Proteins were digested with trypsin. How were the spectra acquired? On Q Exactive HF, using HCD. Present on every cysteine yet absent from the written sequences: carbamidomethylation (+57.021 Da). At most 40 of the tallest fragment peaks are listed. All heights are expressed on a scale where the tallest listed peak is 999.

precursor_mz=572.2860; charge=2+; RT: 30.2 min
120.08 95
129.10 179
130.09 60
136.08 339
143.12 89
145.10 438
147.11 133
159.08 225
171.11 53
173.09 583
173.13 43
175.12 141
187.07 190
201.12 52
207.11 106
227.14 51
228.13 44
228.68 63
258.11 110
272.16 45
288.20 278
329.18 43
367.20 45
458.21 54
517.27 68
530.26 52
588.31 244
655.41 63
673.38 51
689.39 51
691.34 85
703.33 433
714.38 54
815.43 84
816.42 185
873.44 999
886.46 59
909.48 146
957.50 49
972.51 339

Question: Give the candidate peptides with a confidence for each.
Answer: DAAATALYGYK (confidence 0.99)

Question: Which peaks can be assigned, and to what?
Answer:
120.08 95 unknown
129.10 179 y1-H2O
130.09 60 y1-NH3
136.08 339 imm. Y
143.12 89 unknown
145.10 438 unknown
147.11 133 y1
159.08 225 a2
171.11 53 unknown
173.09 583 unknown
173.13 43 unknown
175.12 141 unknown
187.07 190 b2
201.12 52 unknown
207.11 106 unknown
227.14 51 unknown
228.13 44 unknown
228.68 63 unknown
258.11 110 b3
272.16 45 unknown
288.20 278 unknown
329.18 43 unknown
367.20 45 y3
458.21 54 unknown
517.27 68 unknown
530.26 52 y4
588.31 244 unknown
655.41 63 unknown
673.38 51 unknown
689.39 51 unknown
691.34 85 unknown
703.33 433 unknown
714.38 54 y6
815.43 84 y7
816.42 185 unknown
873.44 999 unknown
886.46 59 y8
909.48 146 unknown
957.50 49 y9
972.51 339 unknown

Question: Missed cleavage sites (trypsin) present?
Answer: No site was missed.